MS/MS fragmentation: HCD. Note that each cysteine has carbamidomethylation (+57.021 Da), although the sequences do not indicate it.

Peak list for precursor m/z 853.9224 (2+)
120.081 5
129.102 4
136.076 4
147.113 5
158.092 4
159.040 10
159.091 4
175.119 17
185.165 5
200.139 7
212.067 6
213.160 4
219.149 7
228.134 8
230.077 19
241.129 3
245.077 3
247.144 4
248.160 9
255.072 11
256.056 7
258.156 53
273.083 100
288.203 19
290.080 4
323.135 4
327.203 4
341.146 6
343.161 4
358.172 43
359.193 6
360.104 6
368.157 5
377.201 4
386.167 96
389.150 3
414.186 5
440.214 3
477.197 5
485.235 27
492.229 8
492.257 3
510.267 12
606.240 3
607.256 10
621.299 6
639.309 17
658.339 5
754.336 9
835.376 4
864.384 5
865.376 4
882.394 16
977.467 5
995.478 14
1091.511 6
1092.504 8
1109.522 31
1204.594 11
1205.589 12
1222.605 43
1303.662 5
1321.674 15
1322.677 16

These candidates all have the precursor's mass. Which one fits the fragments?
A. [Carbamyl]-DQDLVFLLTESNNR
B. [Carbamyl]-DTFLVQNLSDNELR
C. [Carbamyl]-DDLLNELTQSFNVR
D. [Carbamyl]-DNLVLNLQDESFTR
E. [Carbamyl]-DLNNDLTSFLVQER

Best fit: D
Matches among the b and y ions: 2 for A, 3 for B, 2 for C, 13 for D and 4 for E.

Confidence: 0.99
Interpreted peaks:
175.12	y_1+
510.27	y_4+
639.31	y_5+
754.34	y_6+
882.39	y_7+
995.48	y_8+
1109.52	y_9+
1222.61	y_10+
1321.67	y_11+
159.04	b_1+
273.08	b_2+
386.17	b_3+
485.24	b_4+
158.09	y_1-NH3+
258.16	y_2-H2O+
492.26	y_4-H2O+
621.30	y_5-H2O+
864.38	y_7-H2O+
865.38	y_7-NH3+
977.47	y_8-H2O+
1091.51	y_9-H2O+
1092.50	y_9-NH3+
1204.59	y_10-H2O+
1205.59	y_10-NH3+
1303.66	y_11-H2O+
255.07	b_2-H2O+
256.06	b_2-NH3+
368.16	b_3-H2O+
358.17	a_3+
185.17	LV-CO internal
200.14	NL-CO internal
213.16	LV internal
228.13	NL internal
245.08	DE internal
327.20	NLV internal
120.08	imm. F
1322.68	y_11+ isotope